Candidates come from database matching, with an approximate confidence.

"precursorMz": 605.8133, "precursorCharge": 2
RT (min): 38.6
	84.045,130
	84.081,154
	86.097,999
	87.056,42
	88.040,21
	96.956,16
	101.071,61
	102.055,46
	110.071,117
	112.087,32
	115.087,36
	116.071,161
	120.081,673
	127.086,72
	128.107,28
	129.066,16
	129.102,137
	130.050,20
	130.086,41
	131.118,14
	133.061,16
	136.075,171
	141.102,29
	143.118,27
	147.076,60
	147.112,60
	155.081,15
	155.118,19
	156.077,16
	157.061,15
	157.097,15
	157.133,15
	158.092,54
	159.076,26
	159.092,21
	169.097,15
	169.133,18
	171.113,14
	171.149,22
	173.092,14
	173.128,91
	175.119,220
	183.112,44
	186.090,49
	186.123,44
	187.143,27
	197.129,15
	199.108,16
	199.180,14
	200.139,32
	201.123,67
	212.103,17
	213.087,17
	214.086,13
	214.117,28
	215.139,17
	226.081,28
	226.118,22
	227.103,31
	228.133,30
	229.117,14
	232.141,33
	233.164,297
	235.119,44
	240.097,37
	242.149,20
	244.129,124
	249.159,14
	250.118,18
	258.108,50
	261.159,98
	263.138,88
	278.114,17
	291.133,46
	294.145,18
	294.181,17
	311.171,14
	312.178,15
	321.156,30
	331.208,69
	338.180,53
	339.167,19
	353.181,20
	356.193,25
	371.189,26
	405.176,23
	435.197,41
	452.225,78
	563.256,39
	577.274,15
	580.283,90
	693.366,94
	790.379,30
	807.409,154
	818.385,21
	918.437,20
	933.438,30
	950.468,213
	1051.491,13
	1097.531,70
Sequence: IFE[Methyl]NLQNYR (0.45) or LFE[Methyl]NLQNYR (0.45)
The I/L forms fit the peaks equally well.
Precursor neutral mass: 1209.612 Da
Identified fragments, taking the likeliest candidate: {"86.097": "immonium L/I", "120.081": "immonium F", "233.164": "a2", "175.119": "y1", "950.468": "y7", "136.075": "immonium Y", "807.409": "y6", "84.045": "immonium Q-NH3", "261.159": "b2", "693.366": "y5", "580.283": "y4", "263.138": "FE[Methyl]-CO internal", "452.225": "y3", "1097.531": "y8", "101.071": "immonium Q", "158.092": "y1-NH3", "338.180": "y2", "258.108": "E[Methyl]N internal", "291.133": "FE[Methyl] internal", "87.056": "immonium N", "435.197": "y3-NH3", "563.256": "y4-NH3", "240.097": "E[Methyl]N-H2O internal", "112.087": "immonium R-NH3", "200.139": "NL-CO internal", "321.156": "y2-NH3", "790.379": "y6-NH3", "228.133": "NL internal", "933.438": "y7-NH3", "371.189": "E[Methyl]NL internal", "356.193": "NLQ internal", "405.176": "FE[Methyl]N internal", "353.181": "E[Methyl]NL-H2O internal", "242.149": "LQ internal", "250.118": "NY-CO internal", "278.114": "NY internal"}

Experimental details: Peptides were generated by digestion with trypsin. The fragmentation method was HCD.